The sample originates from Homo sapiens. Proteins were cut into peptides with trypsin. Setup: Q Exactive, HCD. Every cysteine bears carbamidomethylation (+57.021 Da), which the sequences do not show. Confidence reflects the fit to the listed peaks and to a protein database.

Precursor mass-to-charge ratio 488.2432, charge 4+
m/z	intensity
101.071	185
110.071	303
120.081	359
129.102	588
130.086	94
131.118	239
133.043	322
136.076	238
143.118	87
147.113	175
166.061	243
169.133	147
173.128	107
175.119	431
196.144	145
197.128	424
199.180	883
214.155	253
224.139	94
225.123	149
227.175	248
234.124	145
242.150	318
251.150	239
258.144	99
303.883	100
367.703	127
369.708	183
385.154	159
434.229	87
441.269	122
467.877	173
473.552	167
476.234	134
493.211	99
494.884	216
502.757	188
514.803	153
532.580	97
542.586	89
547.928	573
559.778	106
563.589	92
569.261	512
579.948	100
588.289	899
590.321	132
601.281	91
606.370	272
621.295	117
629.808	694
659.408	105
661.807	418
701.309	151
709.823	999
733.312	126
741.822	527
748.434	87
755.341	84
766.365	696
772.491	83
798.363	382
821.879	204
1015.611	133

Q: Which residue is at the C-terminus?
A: R, arginine.

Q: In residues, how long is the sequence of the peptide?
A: 15 residues in total.

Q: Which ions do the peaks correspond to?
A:
mz,ion
709.823,y11-CH4SO 2+
588.289,y9 2+
199.180,a2
766.365,y12-CH4SO 2+
629.808,y10-CH4SO 2+
741.822,y11 2+
175.119,y1
661.807,y10 2+
798.363,y12 2+
133.043,immonium C(cam)
110.071,immonium H
227.175,b2
136.076,immonium Y
494.884,y11 3+
502.757,y7 2+
101.071,immonium Q
369.708,y5 2+
733.312,y11-NH3 2+
559.778,y8 2+
532.580,y12 3+
434.229,y6 2+

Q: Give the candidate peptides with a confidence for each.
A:
* ILQLCM(+15.99)GNHELYMRR | 99%

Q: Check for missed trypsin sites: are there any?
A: 1, after R14.

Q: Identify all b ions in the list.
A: b2.